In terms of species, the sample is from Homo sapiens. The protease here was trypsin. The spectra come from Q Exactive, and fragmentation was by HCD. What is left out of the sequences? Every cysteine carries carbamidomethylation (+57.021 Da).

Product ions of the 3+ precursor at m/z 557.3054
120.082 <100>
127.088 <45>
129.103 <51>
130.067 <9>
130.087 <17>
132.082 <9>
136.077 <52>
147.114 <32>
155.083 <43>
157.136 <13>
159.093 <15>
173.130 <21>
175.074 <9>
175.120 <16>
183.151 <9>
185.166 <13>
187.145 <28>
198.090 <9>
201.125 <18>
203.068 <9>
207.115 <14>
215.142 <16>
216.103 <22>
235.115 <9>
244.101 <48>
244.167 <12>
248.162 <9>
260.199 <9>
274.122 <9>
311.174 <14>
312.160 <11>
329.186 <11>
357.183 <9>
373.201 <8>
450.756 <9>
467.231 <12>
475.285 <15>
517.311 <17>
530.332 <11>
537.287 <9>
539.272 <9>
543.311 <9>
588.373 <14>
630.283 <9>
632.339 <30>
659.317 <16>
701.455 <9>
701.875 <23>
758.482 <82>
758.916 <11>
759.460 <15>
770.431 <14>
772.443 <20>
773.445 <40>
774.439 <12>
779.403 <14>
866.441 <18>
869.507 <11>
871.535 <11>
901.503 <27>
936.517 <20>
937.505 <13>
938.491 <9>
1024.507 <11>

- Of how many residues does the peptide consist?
  It contains 15 residues.

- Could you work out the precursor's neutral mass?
  The neutral mass is 1668.894 Da, from (m/z − 1.00728) × 3.

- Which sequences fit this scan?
  GPLSELHYPIDSLTK 99%

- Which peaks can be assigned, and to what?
  147.11 is y(1)+ +K, 248.16 is y(2)+ +T, 773.45 is y(7)+, 936.52 is y(8)+ +Y, 537.29 is y(9)++ +H, 701.88 is y(12)++ +SEL, 155.08 is b(2)+ +GP, 129.10 is y(1)-H2O+, 130.09 is y(1)-NH3+, 127.09 is a(2)+, 467.23 is int(SELH), 136.08 is imm(Y)